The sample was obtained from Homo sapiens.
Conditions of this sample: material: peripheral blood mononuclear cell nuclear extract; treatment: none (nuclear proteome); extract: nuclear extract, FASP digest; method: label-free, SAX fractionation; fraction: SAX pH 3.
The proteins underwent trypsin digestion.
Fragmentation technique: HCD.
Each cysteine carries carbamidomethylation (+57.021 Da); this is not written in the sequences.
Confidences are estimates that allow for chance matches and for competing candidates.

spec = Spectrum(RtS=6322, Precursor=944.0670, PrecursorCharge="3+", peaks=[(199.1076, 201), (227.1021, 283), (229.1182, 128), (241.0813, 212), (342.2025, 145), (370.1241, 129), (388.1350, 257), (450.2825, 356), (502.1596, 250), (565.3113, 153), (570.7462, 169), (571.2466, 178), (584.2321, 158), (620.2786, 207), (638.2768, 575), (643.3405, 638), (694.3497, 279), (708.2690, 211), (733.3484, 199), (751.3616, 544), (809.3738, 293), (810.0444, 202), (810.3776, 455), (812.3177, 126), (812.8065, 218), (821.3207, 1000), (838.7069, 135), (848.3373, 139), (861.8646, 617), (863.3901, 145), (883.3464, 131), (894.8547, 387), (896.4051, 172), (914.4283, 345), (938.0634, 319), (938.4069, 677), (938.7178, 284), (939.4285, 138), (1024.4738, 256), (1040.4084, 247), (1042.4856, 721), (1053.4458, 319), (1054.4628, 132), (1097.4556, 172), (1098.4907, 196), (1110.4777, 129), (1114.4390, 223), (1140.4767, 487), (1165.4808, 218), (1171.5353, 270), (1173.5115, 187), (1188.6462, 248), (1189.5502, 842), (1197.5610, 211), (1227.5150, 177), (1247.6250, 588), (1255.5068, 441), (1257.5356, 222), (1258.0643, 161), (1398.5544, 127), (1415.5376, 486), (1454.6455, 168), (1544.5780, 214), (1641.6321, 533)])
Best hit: EEEIHIYQFPECDSDEDEDFKR
Confidence: 99%
PTMs: only the fixed ones | Elemental formula: C121H172N30O47S | Monoisotopic mass: 2829.1712 Da | Precursor mass error: +2.8 ppm | Share of listed intensity explained: 62% | Source protein: Septin-1 (SEPTIN1, Q8WYJ6) | Location: 198-219 | Stretches of unproven order: D15-E16, F20-R22
Ions assigned:
int. PE-CO: 199.1076
int. PE: 227.1021
b2-H2O: 241.0813
b3-H2O: 370.1241
b3: 388.1350
y3: 450.2825
int. PECD: 502.1596
y4: 565.3113
y9^2: 570.7462
y9^2 13C: 571.2466
b5: 638.2768
y5: 694.3497
y11^2: 708.2690
b6-H2O: 733.3484
b6: 751.3616
y6: 809.3738
y13-H2O^2: 812.3177
y13-NH3^2: 812.8065
y13^2: 821.3207
y14^2: 894.8547
b7-H2O: 896.4051
b7: 914.4283
precursor-H2O^3: 938.0634
b8-H2O: 1024.4738
y16^2: 1040.4084
b8: 1042.4856
y8: 1053.4458
y9: 1140.4767
y18^2: 1165.4808
b9-H2O: 1171.5353
b9: 1189.5502
y10: 1255.5068
y11: 1415.5376
y12: 1544.5780
y13: 1641.6321